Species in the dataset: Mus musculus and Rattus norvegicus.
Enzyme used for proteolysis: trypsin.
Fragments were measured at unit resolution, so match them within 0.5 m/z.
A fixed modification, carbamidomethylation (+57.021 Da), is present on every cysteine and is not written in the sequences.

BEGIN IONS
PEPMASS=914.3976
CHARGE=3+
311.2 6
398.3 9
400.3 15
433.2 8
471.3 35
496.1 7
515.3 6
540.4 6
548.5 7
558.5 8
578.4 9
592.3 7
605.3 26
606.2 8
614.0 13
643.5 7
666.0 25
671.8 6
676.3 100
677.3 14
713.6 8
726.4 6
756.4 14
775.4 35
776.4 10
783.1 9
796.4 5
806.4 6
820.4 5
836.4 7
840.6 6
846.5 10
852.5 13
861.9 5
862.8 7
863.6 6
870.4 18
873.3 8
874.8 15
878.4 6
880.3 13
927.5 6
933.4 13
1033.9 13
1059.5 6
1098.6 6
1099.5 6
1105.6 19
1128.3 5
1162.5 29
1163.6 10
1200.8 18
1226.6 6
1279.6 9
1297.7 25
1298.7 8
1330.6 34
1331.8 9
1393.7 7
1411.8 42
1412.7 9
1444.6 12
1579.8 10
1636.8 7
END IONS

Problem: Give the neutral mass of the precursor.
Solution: (m/z − 1.00728) × 3 = 2740.171 Da.

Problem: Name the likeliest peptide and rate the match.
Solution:
* AAGAAGGGGGEGGGGGGGAANPAGGDSAVAGDEER, near certain

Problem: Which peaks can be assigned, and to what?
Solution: 676.3 is y6; 1411.8 is b21; 775.4 is y7; 1330.6 is y14; 1162.5 is y12; 605.3 is y5; 1297.7 is b20; 666.0 is y14²⁺; 1105.6 is y11; 870.4 is b13; 1200.8 is y30²⁺; 756.4 is b11; 677.3 is y6 M+1; 852.5 is b13-H2O; 1033.9 is b29²⁺; 614.0 is b19²⁺; 933.4 is y9; 1444.6 is y15; 1163.6 is y12 M+1; 776.4 is y7 M+1; 1579.8 is b23; 846.5 is y8; 578.4 is b18²⁺; 1331.8 is y14 M+1; 1279.6 is b20-H2O; 1412.7 is b21 M+1; 433.2 is y3; 606.2 is y5 M+1; 1298.7 is b20 M+1; 1636.8 is b24; 1393.7 is b21-H2O; 548.5 is y4; 1226.6 is b19; 1098.6 is b17; 796.4 is b12-NH3

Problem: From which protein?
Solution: Potassium voltage-gated channel subfamily KQT member 3 (Kcnq3, Q8K3F6, Mus musculus), residues 8 to 42 (other genes whose proteins hold it: 1).